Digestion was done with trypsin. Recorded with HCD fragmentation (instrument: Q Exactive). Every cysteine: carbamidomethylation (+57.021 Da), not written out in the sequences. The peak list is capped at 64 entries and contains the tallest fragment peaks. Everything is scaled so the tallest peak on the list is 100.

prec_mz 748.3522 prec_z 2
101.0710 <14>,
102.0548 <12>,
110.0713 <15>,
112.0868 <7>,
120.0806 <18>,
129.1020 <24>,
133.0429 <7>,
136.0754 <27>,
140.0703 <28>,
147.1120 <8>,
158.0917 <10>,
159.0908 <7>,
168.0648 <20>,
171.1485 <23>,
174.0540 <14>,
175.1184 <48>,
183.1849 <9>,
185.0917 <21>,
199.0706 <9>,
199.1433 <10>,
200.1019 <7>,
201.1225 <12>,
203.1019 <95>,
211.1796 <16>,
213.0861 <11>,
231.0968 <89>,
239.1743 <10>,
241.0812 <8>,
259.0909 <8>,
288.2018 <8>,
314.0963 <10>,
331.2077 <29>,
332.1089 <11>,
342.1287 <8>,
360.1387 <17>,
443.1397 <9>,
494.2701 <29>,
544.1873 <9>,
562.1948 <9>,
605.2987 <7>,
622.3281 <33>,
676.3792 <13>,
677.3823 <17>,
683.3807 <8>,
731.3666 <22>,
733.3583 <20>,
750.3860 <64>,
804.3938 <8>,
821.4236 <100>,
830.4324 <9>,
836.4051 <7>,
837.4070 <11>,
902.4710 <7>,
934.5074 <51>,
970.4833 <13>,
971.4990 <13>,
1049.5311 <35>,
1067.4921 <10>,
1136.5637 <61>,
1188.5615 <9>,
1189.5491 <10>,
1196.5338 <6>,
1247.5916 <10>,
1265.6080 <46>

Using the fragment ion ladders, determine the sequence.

For the precursor at m/z 748.3522 in charge state 2+, the neutral mass is 1494.690 Da.

y series, read from the C-terminus, starting from water plus a proton (19.018):
y1 175.1184: +156.1006 = R
y(n) 331.2077: +156.0893 = perhaps R, or G + V (order unknown)
y(n) 494.2701: +163.0624 = Y
y(n) 622.3281: +128.0580 = Q
y(n) 750.3860: +128.0579 = Q
y(n) 821.4236: +71.0376 = A
y(n) 934.5074: +113.0838 = L/I
y(n) 1049.5311: +115.0237 = D
y(n) 1136.5637: +87.0326 = S
y(n) 1265.6080: +129.0443 = E
MH+ - last y ion: 230.09 = perhaps E + T, or M + V (order unknown)

The b ladder begins at 1.007 (a proton) and is read from the N-terminus:
b2 231.0968: +230.0895 = perhaps E + T, or M + V (order unknown)
b3 360.1387: +129.0419 = E
b5 562.1948: +202.0561 = perhaps D + S (order unknown)

So far the sequence reads <gap 230.0895>ESDLAQQY<gap 156.0893>R, with masses in place of the unread parts. Mass does not tell L from I, so L stands for either.

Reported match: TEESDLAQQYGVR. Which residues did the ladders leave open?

The gap of 230.0895 is TE, calculated 230.090.
The gap of 156.0893 is GV, calculated 156.090.
Calculated mass 1494.695 Da; observed 1494.690 Da.

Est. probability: 99%
Annotated peaks: 175.1184 [y1] | 331.2077 [y3] | 494.2701 [y4] | 622.3281 [y5] | 750.3860 [y6] | 821.4236 [y7] | 934.5074 [y8] | 1049.5311 [y9] | 1136.5637 [y10] | 1265.6080 [y11] | 231.0968 [b2] | 360.1387 [b3] | 562.1948 [b5] | 158.0917 [y1-NH3] | 605.2987 [y5-NH3] | 733.3583 [y6-NH3] | 804.3938 [y7-NH3] | 1247.5916 [y11-H2O] | 213.0861 [b2-H2O] | 342.1287 [b3-H2O] | 544.1873 [b5-H2O] | 203.1019 [a2] | 200.1019 [internal AQ] | 241.0812 [internal EE-H2O] | 259.0909 [internal EE] | 314.0963 [internal ESD-H2O] | 332.1089 [internal ESD] | 101.0710 [immonium Q] | 102.0548 [immonium E] | 112.0868 [immonium R-NH3] | 136.0754 [immonium Y]